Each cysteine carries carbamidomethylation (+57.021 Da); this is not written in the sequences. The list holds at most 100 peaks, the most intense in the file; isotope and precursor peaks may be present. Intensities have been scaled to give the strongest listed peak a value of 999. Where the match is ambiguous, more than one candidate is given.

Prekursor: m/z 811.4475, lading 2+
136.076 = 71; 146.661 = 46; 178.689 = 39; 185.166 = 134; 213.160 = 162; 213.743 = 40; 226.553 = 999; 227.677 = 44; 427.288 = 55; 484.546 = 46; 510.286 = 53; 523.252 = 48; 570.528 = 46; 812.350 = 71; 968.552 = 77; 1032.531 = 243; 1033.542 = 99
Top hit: LVITYPEIAVM(+15.99)QTK
Certainty: highly likely
Molecular formula: C74H124N16O22S
Error: +0.5 ppm
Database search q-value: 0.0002
Protein's organism: Fervidobacterium gondwanense
Order not shown by the fragments: L1-V2, I3-T4, P6-V10, M11-K14
Assigned peaks: 136.076 is immonium Y; 185.166 is a2; 213.160 is b2; 427.288 is b4; 523.252 is y4; 1032.531 is y9; 1033.542 is y9 iso1

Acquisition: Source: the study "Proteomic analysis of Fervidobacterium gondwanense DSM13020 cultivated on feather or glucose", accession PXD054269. The sample derives from Fervidobacterium gondwanense DSM 13020. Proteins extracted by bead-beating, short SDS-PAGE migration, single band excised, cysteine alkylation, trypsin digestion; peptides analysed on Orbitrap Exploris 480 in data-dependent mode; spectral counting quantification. The sample was digested using trypsin. Analysis was carried out on Orbitrap Exploris 480.